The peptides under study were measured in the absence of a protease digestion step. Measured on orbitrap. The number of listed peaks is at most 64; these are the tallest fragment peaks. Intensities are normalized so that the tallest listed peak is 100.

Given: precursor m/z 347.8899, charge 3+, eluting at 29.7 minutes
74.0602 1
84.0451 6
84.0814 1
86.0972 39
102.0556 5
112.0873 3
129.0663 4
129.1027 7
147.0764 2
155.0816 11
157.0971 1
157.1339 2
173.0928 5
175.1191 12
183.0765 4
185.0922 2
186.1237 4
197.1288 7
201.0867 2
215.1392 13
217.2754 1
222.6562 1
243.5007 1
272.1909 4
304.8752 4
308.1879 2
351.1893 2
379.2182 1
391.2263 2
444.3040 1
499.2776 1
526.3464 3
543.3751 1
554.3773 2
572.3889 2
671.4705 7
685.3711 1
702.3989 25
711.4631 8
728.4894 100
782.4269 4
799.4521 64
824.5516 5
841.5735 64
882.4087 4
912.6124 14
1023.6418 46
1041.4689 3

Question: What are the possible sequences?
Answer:
  EALGKVIRR, probability 99%

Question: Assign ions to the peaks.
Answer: 84.0451 -> Imm-E-H2O, 84.0814 -> Imm-K-NH3, 86.0972 -> Imm-L/I, 102.0556 -> a1, 112.0873 -> Imm-R-NH3, 173.0928 -> a2, 175.1191 -> y1, 183.0765 -> b2-H2O, 186.1237 -> internal GK, 201.0867 -> b2, 222.6562 -> y3++, 243.5007 -> y6+++, 272.1909 -> y4++, 304.8752 -> y8+++, 444.3040 -> y3, 526.3464 -> y4-NH3, 543.3751 -> y4, 671.4705 -> y5, 711.4631 -> y6-NH3, 728.4894 -> y6, 824.5516 -> y7-NH3, 841.5735 -> y7, 912.6124 -> y8